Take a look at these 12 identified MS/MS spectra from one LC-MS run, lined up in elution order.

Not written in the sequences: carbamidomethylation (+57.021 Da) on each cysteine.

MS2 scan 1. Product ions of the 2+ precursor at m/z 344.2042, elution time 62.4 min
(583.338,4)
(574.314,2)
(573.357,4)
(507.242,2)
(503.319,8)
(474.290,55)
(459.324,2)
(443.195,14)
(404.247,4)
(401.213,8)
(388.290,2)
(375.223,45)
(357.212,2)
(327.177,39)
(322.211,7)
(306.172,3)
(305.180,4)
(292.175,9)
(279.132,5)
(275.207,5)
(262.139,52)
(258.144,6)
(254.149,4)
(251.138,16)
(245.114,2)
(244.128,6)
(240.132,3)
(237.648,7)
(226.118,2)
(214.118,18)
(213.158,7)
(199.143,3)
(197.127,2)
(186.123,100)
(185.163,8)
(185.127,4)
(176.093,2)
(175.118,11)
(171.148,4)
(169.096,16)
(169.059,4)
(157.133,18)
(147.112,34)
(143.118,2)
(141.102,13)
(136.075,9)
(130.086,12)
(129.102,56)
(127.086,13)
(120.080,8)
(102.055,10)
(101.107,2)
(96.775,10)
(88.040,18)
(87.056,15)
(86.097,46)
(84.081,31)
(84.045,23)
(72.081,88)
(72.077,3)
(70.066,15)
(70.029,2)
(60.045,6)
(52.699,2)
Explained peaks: 84.081 [immonium K-17], 86.097 [immonium L/I], 88.040 [immonium D], 101.107 [immonium K], 129.102 [y1-18], 130.086 [y1-17], 147.112 [y1], 157.133 [a2], 185.127 [b2], 244.128 [y2-18], 245.114 [y2-17], 262.139 [y2], 357.212 [y3-18], 375.223 [y3], 574.314 [y6]
Peptide call: LAAGLDK 95%
Stretches of unproven order: A3-G4

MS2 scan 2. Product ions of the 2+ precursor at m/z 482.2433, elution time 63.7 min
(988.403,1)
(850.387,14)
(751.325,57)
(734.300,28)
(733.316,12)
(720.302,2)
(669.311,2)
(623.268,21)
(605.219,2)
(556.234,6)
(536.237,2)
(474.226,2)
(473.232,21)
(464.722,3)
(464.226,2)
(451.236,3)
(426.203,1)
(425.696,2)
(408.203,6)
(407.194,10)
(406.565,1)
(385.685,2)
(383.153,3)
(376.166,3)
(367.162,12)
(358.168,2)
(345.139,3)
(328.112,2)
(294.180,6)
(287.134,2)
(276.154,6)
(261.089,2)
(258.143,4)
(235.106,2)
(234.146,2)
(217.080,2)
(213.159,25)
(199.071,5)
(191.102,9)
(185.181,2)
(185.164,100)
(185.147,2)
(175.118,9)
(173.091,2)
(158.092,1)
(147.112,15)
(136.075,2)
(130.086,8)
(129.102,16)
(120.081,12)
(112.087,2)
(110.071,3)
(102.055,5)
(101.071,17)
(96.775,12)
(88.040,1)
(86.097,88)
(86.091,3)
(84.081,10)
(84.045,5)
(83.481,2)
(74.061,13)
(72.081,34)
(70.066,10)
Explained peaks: 72.081 [immonium V], 84.045 [immonium E-18], 84.081 [immonium K-17], 86.097 [immonium L/I], 101.071 [immonium Q], 102.055 [immonium E], 129.102 [y1-18], 130.086 [y1-17], 147.112 [y1], 185.164 [a2], 199.071 [SE-18 internal], 213.159 [b2], 217.080 [SE internal], 258.143 [y2-18], 261.089 [EM internal], 276.154 [y2], 345.139 [QSE internal], 367.162 [y6-18^2], 376.166 [y6^2], 407.194 [y3], 425.696 [y7^2], 473.232 [prec-18^2], 536.237 [y4], 623.268 [y5], 733.316 [y6-18], 734.300 [y6-17], 751.325 [y6], 850.387 [y7]
Peptide call: LVQSEMEK 99%
Stretches of unproven order: none

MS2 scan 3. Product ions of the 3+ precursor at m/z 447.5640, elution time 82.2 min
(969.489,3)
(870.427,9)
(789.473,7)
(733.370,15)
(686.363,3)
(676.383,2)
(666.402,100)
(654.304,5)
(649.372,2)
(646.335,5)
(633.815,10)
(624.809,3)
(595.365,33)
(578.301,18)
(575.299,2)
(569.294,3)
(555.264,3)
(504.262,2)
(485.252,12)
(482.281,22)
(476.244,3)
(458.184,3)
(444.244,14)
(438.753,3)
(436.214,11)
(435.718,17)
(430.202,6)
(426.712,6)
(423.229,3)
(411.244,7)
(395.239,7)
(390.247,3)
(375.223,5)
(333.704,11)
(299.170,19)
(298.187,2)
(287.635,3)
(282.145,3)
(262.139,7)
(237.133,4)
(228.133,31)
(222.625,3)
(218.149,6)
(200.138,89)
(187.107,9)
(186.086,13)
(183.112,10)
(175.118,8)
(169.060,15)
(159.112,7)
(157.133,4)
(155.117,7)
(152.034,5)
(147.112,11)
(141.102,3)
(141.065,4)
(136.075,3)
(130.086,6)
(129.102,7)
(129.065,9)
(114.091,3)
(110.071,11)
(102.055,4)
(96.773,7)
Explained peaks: 102.055 [immonium E], 110.071 [immonium H], 129.102 [y1-18], 130.086 [y1-17], 147.112 [y1], 169.060 [b2-17], 186.086 [b2], 262.139 [y2], 375.223 [y3], 426.712 [y8-18^2], 435.718 [y8^2], 476.244 [y9-18^2], 485.252 [y9^2], 504.262 [y4], 569.294 [y11-18^2], 575.299 [y5], 578.301 [y11^2], 633.815 [y12-17^2], 646.335 [y6], 733.370 [y7], 870.427 [y8], 969.489 [y9]
Peptide call: GQSVVHSAAELDK 99%
Stretches of unproven order: G1-Q2, S3-V4

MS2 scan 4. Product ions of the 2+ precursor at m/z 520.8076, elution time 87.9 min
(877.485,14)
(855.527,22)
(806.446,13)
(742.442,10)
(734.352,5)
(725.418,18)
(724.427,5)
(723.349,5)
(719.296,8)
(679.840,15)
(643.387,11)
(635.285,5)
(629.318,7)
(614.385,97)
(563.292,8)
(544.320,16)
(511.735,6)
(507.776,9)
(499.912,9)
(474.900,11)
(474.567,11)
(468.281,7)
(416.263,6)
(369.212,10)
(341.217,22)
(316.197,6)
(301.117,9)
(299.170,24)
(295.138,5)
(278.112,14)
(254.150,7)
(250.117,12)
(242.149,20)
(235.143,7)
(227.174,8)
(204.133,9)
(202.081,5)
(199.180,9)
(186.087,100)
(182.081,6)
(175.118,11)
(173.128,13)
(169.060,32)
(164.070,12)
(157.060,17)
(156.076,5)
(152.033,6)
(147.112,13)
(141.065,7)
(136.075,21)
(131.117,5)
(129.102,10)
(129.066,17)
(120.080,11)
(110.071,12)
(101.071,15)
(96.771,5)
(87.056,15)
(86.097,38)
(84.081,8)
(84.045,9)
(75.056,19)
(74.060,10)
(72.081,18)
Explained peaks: 72.081 [immonium V], 74.060 [immonium T], 84.045 [immonium Q-17], 84.081 [immonium K-17], 86.097 [immonium L/I], 101.071 [immonium Q], 129.102 [y1-18], 147.112 [y1], 169.060 [b2-17], 186.087 [b2], 242.149 [QL internal], 299.170 [b3], 369.212 [PATV internal], 468.281 [PATVV internal], 614.385 [y6], 724.427 [y7-18], 725.418 [y7-17], 742.442 [y7], 855.527 [y8]
Peptide call: GQLQPATVVK 90%
Stretches of unproven order: G1-Q2, P5-V9

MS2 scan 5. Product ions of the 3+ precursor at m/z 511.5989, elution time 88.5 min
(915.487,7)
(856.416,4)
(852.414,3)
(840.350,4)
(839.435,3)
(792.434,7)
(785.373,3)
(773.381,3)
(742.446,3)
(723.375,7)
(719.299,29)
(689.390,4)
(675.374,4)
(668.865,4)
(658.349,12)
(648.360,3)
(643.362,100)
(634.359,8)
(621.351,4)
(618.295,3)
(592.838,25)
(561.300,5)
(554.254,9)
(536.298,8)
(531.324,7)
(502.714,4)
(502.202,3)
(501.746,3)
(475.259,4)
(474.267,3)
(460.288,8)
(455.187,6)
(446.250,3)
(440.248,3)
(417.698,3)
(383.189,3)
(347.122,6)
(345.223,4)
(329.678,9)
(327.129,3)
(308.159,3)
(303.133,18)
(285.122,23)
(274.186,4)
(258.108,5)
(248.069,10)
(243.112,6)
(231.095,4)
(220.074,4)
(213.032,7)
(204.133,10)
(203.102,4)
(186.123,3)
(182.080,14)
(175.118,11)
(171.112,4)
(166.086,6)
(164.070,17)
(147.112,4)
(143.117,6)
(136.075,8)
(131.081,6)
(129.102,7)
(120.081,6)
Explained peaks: 175.118 [y1], 220.074 [a2], 248.069 [b2], 274.186 [y2], 460.288 [y4], 531.324 [y5], 536.298 [y10^2], 592.838 [y11^2], 618.295 [b5], 634.359 [y12-18^2], 643.362 [y12^2], 689.390 [y7], 723.375 [y13^2], 915.487 [y9]
Peptide call: SCTLRPEGTASVVR 99%
Stretches of unproven order: P6-E7, G8-T9, S11-V12

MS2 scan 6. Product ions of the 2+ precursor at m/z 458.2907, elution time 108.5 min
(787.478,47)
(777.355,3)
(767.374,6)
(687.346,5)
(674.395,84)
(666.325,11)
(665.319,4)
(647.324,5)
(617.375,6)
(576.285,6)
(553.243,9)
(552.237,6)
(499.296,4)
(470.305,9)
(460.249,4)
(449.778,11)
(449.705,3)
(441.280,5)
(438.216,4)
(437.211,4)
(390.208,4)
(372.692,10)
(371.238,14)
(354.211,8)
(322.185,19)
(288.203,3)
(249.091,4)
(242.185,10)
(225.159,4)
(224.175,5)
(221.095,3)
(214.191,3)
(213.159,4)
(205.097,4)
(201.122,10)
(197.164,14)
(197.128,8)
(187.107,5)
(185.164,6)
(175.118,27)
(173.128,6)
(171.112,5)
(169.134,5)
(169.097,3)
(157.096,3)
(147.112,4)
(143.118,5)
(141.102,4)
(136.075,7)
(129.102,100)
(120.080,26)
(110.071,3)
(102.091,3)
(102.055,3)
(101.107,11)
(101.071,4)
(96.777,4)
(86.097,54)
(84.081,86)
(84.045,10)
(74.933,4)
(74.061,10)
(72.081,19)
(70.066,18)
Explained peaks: 70.066 [immonium P], 72.081 [immonium V], 84.081 [immonium K-17], 86.097 [immonium L/I], 101.107 [a1], 120.080 [immonium F], 143.118 [LG-28 internal], 169.134 [VP-28 internal], 171.112 [LG internal], 175.118 [y1], 197.128 [VP internal], 205.097 [GF internal], 214.191 [a2], 224.175 [b2-18], 225.159 [b2-17], 242.185 [b2], 354.211 [y3-17], 371.238 [y3], 449.778 [prec-17^2], 470.305 [y4], 617.375 [y5], 674.395 [y6], 787.478 [y7]
Peptide call: KLGFVPVR 99%
Stretches of unproven order: P6-V7

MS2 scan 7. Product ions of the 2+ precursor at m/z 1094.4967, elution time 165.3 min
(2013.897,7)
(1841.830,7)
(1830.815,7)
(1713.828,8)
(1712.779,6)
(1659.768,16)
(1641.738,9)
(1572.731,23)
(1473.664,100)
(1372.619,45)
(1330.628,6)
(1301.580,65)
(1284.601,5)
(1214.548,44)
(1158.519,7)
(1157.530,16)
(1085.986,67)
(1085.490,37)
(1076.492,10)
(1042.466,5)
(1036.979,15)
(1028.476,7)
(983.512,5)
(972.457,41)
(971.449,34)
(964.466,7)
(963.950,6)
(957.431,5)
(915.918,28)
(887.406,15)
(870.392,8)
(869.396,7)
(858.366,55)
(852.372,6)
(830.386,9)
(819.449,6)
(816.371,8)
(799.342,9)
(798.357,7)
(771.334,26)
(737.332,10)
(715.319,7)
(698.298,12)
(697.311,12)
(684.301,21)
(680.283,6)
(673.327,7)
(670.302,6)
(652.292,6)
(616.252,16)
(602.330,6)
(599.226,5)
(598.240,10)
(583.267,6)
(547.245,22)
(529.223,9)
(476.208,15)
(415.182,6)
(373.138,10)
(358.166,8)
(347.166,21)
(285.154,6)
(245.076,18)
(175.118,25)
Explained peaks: 175.118 [y1], 245.076 [b2], 285.154 [LGN internal], 347.166 [y3], 415.182 [b4], 476.208 [y4], 529.223 [b5], 547.245 [y5], 598.240 [b6-18], 599.226 [b6-17], 616.252 [b6], 684.301 [y6], 697.311 [b7-18], 698.298 [b7-17], 715.319 [b7], 737.332 [y14^2], 771.334 [y7], 798.357 [b8-18], 799.342 [b8-17], 816.371 [b8], 830.386 [y16^2], 858.366 [y8], 869.396 [b9-18], 870.392 [b9-18+i], 887.406 [b9], 915.918 [y18^2], 963.950 [y19-17^2], 971.449 [y9], 972.457 [y19^2], 1028.476 [y20-17^2], 1036.979 [y20^2], 1085.490 [prec-18^2], 1085.986 [prec-17^2], 1157.530 [y10], 1214.548 [y11], 1301.580 [y12], 1330.628 [b13], 1372.619 [y13], 1473.664 [y14], 1572.731 [y15], 1641.738 [b16], 1659.768 [y16], 1712.779 [b17], 1830.815 [y18], 1841.830 [b18]
Peptide call: DELGNSVTASGWLSSHAEGDR 99%
Stretches of unproven order: G19-D20

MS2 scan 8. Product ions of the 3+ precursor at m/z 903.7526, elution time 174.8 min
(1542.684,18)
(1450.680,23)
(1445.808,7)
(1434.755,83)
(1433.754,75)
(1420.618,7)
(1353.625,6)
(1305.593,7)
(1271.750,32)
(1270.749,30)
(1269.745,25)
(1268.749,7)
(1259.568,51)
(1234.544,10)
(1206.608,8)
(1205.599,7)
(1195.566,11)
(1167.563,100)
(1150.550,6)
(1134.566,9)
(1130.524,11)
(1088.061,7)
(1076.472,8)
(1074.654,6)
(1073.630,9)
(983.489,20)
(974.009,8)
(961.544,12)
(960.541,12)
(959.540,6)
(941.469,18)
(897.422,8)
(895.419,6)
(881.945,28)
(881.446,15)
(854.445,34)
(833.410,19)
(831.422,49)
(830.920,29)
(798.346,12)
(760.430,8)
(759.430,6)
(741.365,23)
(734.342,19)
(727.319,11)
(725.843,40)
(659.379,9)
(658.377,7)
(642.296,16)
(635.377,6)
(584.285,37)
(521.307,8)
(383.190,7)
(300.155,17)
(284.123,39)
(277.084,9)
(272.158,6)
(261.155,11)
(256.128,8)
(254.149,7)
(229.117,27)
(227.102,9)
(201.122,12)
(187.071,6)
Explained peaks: 261.155 [y2], 284.123 [EPG internal], 521.307 [y4], 584.285 [y10^2], 642.296 [b6], 725.843 [y13^2], 741.365 [b7], 854.445 [b8], 941.469 [y8], 983.489 [b9], 1130.524 [b10], 1167.563 [y10], 1195.566 [b11-64], 1259.568 [b11], 1353.625 [y12], 1450.680 [y13], 1542.684 [b14]
Peptide call: GQYGHVVIEM[Oxidation]EPGEPESGFEFINK 90%
Stretches of unproven order: G1-V6, G13-E14, P15-E16, S17-E20, F21-I22, N23-K24

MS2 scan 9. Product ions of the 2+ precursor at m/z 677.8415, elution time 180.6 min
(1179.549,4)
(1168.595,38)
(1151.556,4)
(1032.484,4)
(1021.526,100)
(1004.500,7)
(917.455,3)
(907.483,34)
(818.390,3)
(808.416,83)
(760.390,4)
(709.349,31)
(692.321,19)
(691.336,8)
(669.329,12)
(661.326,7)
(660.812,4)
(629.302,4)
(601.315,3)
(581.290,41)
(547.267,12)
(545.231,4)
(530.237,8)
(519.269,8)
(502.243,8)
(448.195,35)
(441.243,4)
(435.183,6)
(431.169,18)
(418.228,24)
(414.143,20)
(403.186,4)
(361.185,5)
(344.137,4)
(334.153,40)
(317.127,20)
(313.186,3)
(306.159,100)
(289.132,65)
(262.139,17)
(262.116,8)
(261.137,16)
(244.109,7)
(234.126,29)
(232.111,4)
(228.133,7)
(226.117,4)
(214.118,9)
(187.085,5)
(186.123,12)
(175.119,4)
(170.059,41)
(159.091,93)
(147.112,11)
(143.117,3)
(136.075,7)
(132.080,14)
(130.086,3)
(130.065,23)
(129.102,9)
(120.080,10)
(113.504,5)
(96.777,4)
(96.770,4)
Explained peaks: 120.080 [immonium F], 129.102 [y1-18], 130.086 [y1-17], 136.075 [immonium Y], 147.112 [y1], 159.091 [immonium W], 186.123 [NV-28 internal], 214.118 [NV internal], 228.133 [VQ internal], 262.116 [FN internal], 262.139 [y2], 306.159 [a2], 313.186 [NVV internal], 334.153 [b2], 361.185 [FNV internal], 418.228 [y4], 431.169 [b3-17], 435.183 [YGVD internal], 441.243 [NVVQ internal], 448.195 [b3], 519.269 [a4], 530.237 [b4-17], 547.267 [b4], 581.290 [y5], 629.302 [b5-17], 669.329 [prec-17^2], 691.336 [y6-18], 692.321 [y6-17], 709.349 [y6], 808.416 [y7], 907.483 [y8], 1004.500 [y9-17], 1021.526 [y9], 1168.595 [y10]
Peptide call: WFNVVQYGVDK 99%
Stretches of unproven order: G8-V9

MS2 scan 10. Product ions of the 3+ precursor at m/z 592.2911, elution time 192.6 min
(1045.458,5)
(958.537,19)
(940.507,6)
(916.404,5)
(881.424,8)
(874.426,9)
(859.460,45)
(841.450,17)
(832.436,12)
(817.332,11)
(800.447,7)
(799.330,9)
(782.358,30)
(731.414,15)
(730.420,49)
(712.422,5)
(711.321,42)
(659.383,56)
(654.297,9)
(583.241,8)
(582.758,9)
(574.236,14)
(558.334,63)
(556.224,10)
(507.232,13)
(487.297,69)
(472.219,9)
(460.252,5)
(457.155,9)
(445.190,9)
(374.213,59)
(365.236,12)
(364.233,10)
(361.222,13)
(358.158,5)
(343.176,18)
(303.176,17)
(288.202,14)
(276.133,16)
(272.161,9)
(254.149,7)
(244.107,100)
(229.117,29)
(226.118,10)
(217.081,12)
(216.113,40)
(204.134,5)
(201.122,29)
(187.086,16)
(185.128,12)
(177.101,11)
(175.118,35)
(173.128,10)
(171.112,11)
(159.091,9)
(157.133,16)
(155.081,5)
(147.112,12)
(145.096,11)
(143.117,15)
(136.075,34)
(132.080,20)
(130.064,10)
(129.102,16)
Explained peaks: 157.133 [AL-28 internal], 159.091 [immonium W], 175.118 [y1], 185.128 [AL internal], 201.122 [VE-28 internal], 216.113 [a2], 217.081 [ES internal], 229.117 [VE internal], 244.107 [b2], 303.176 [y2], 343.176 [b3], 358.158 [VEE internal], 374.213 [y3], 445.190 [VEES internal], 472.219 [b4], 487.297 [y4], 558.334 [y5], 659.383 [y6], 730.420 [y7], 799.330 [b7-18], 817.332 [b7], 841.450 [y8-18], 859.460 [y8], 916.404 [b8], 958.537 [y9]
Peptide call: GWVEESEVEATALAQR 99%
Stretches of unproven order: G1-W2, E5-E7

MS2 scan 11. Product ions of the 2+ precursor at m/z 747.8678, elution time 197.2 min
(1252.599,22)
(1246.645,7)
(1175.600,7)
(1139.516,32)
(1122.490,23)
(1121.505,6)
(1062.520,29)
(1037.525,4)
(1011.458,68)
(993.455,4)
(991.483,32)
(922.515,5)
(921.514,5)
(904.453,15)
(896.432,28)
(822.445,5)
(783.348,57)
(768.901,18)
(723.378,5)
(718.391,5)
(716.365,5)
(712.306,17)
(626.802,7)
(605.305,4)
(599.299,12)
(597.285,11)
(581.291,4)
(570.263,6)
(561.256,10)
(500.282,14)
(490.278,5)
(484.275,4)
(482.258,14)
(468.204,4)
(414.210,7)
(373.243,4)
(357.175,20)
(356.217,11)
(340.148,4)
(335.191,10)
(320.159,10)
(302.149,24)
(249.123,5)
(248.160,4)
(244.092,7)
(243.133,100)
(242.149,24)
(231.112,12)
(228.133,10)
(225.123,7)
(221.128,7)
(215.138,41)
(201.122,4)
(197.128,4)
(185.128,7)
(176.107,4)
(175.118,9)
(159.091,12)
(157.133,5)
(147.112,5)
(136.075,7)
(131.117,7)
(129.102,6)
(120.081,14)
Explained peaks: 120.081 [immonium F], 129.102 [y1-18], 147.112 [y1], 157.133 [IA-28 internal], 185.128 [IA internal], 215.138 [a2], 225.123 [b2-18], 242.149 [IQ internal], 243.133 [b2], 244.092 [QD internal], 248.160 [y2], 335.191 [y3], 356.217 [b3], 357.175 [IQD internal], 482.258 [y4], 484.275 [b4], 561.256 [y10-18^2], 570.263 [y10^2], 581.291 [b5-18], 597.285 [y5], 599.299 [b5], 626.802 [y11^2], 712.306 [y6], 783.348 [y7], 896.432 [y8], 993.455 [y9-18], 1011.458 [y9], 1121.505 [y10-18], 1122.490 [y10-17], 1139.516 [y10], 1252.599 [y11]
Peptide call: LEIQDIADDFSTK 99%
Stretches of unproven order: L1-E2

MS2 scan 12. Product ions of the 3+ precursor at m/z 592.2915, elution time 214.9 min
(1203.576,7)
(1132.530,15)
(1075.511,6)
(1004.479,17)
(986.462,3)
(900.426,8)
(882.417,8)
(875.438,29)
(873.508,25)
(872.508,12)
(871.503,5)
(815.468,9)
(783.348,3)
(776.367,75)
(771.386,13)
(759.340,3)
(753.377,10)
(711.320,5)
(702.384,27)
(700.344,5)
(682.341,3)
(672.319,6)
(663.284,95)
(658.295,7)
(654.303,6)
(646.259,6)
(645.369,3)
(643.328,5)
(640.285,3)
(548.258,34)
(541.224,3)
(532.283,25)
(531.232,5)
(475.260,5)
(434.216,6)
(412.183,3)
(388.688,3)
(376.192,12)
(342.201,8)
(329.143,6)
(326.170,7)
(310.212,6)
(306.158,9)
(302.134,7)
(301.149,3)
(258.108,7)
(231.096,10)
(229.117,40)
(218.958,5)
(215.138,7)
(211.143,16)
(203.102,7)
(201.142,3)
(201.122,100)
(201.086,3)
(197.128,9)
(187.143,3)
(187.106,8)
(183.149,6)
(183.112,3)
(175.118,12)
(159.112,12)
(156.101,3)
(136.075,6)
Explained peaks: 175.118 [y1], 187.143 [LT-28 internal], 197.128 [LT-18 internal], 201.086 [EA internal], 201.122 [a2], 203.102 [TE-28 internal], 215.138 [LT internal], 229.117 [b2], 231.096 [TE internal], 258.108 [EAG internal], 302.134 [TEA internal], 306.158 [y2], 329.143 [EAGA internal], 342.201 [b3], 388.688 [y6^2], 434.216 [y3], 531.232 [y4-17], 548.258 [y4], 643.328 [b6], 646.259 [y5-17], 658.295 [y12-17^2], 663.284 [y5], 682.341 [b7-18], 700.344 [b7], 753.377 [b8-18], 759.340 [y6-17], 771.386 [b8], 776.367 [y6], 875.438 [y7], 882.417 [b9-18], 900.426 [b9], 986.462 [y8-18], 1004.479 [y8], 1075.511 [y9], 1132.530 [y10], 1203.576 [y11]
Peptide call: DILTEAGAEVLDNQMR 99%
Stretches of unproven order: D1-I2, T4-E5

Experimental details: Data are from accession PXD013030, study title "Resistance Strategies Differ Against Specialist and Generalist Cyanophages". The peptides come from proteins digested with trypsin. Fragmentation: HCD; instrument: Q Exactive.